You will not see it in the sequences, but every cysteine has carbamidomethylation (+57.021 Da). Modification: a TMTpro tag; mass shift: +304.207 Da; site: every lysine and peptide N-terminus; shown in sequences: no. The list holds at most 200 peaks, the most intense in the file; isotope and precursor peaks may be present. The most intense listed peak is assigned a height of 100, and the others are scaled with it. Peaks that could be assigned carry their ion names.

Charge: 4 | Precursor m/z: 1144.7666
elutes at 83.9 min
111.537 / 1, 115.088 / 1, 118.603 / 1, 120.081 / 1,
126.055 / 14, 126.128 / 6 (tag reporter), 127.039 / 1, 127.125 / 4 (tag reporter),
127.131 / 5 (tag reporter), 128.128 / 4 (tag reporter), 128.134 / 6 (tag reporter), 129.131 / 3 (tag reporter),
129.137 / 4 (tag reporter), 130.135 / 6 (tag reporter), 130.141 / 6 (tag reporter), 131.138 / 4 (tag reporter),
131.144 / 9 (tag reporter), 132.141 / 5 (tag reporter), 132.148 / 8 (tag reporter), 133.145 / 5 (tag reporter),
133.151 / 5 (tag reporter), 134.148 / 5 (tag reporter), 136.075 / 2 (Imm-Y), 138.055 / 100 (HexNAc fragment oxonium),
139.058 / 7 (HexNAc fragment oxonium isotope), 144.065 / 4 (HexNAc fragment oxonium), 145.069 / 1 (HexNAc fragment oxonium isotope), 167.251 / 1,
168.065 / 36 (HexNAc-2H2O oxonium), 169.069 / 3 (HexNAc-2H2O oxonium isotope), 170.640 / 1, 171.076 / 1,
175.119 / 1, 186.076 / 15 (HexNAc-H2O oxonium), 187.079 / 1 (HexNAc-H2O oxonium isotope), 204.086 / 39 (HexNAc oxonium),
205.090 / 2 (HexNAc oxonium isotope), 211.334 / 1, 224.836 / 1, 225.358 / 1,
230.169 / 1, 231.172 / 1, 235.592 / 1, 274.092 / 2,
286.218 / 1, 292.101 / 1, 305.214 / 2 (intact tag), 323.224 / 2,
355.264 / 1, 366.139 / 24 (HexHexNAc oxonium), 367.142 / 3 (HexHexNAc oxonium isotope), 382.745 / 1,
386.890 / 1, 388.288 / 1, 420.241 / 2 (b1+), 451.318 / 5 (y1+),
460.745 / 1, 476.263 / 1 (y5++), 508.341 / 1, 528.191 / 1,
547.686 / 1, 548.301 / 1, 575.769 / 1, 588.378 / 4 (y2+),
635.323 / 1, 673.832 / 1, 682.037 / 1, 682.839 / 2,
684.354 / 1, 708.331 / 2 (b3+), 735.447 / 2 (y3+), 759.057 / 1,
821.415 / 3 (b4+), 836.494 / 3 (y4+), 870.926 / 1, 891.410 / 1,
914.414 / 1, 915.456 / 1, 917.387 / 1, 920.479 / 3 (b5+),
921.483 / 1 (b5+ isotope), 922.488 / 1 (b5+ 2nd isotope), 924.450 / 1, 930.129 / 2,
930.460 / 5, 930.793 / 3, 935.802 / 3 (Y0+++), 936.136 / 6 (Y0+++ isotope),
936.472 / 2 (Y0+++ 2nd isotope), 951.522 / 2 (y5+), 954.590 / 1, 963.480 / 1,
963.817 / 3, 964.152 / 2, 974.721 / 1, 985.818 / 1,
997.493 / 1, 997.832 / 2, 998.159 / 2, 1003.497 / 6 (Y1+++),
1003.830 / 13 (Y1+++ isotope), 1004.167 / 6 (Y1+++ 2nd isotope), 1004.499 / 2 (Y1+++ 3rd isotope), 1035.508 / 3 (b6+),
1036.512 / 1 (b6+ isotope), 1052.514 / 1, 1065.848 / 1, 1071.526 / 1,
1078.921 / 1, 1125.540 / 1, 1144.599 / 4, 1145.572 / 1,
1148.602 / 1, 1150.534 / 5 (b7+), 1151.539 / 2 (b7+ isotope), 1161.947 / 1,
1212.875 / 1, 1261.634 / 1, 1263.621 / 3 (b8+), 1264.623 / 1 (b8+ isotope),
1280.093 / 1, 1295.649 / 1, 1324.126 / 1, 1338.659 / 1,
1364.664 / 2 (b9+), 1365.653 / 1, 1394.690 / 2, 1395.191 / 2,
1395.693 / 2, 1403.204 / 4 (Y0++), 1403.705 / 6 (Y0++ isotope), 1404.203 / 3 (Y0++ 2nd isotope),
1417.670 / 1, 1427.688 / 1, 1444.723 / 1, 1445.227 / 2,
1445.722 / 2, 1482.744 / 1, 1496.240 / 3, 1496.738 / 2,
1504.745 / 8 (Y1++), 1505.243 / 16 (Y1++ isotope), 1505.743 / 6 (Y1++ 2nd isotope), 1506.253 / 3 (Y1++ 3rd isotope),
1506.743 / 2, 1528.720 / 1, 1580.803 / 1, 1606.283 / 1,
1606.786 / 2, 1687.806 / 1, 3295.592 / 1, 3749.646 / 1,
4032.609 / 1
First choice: DQCIVDDITYNVNDTFHK plus an N-glycan near 1769 Da; its composition is open, taking the precursor as the M+2 isotope peak 90%

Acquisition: Taxonomy: Homo sapiens. Protein digestion was performed with trypsin. Run on Orbitrap Exploris 480, fragmented with HCD.